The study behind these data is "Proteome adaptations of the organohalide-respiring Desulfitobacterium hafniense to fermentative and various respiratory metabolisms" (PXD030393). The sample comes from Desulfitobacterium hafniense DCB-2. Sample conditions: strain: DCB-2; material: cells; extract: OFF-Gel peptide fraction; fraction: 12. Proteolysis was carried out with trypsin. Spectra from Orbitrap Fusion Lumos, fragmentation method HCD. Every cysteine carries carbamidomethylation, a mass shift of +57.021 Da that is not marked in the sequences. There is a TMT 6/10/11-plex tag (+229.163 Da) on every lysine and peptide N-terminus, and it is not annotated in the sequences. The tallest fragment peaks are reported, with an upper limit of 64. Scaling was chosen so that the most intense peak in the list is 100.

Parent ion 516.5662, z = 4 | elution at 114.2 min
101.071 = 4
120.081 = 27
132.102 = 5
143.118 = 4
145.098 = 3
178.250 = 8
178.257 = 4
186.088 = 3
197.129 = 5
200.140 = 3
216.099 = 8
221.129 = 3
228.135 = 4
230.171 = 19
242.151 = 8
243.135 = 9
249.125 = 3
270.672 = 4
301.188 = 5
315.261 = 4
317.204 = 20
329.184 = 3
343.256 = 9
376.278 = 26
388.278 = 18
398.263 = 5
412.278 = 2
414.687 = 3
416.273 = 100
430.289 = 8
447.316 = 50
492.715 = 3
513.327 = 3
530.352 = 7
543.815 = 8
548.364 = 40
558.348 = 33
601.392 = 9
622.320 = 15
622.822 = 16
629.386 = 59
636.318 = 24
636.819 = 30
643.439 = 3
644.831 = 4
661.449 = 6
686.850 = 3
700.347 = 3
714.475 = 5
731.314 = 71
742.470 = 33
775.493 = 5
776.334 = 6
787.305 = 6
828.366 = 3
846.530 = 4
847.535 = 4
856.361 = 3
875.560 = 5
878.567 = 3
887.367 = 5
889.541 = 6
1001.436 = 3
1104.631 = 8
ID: ISQALFTGGIANLTAK
Confidence: high, 99%
Molecular formula: C88[13C]8H161N21[15N]2O26
Calculated mass: 2062.2192 Da
Share of listed intensity explained: 49%
Organism: Desulfitobacterium hafniense
Residues the ladder does not order: T7-G9
Annotation:
101.071: imm Q
120.081: imm F
186.088: internal-AN
200.140: internal-NL-CO
216.099: internal-SQ
221.129: internal-FT-CO
228.135: internal-NL
230.171: intact tag
242.151: internal-GIA
249.125: internal-FT
315.261: a1
329.184: internal-NLT
343.256: b1
376.278: y1
412.278: b2-H2O
430.289: b2
447.316: y2
530.352: a3
548.364: y3
558.348: b3
601.392: a4
629.386: b4
643.439: y4-H2O
661.449: y4
714.475: a5
742.470: b5
775.493: y5
846.530: y6
889.541: b6
1104.631: b9